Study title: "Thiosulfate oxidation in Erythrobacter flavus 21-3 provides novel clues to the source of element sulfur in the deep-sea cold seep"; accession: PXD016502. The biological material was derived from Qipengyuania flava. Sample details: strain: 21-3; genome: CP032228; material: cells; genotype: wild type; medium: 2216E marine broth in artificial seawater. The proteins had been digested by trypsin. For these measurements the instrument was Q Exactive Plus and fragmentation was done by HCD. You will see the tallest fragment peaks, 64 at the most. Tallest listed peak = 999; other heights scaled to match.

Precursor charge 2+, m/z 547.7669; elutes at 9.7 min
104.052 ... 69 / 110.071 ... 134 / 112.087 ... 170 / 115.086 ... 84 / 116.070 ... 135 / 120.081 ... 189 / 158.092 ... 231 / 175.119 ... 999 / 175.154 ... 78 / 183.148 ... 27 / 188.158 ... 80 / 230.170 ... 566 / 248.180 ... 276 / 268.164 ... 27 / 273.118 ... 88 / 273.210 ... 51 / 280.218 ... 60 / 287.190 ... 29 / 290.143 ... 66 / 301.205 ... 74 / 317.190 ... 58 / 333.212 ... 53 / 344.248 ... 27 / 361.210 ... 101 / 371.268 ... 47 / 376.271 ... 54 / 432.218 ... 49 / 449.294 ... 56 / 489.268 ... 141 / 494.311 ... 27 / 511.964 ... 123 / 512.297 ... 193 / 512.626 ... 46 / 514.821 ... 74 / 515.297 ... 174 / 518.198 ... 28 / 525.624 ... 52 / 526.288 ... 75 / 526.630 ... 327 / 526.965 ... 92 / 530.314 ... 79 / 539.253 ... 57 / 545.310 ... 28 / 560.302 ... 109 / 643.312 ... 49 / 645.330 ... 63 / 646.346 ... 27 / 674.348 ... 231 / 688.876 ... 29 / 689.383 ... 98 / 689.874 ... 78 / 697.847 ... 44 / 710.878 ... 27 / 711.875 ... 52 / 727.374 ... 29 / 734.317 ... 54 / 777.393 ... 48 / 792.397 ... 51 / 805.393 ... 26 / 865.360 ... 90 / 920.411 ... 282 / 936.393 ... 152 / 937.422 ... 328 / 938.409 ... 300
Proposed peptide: [+229.1629]-MQANMDR - almost certain
Elemental formula: C40[13C]4H76N13[15N]O14S2; Bond coverage: 6 of 6; Residues the ladder does not order: none
Assigned peaks: 104.052: imm M, 112.087: imm R-NH3, 158.092: y1-NH3, 175.119: y1, 230.170: intact tag, 273.118: y2-NH3, 290.143: y2, 333.212: a1, 361.210: b1, 489.268: b2, 518.198: y4-NH3, 539.253: parent-NH3²⁺, 560.302: b3, 674.348: b4, 734.317: y6, 777.393: a5, 805.393: b5, 920.411: b6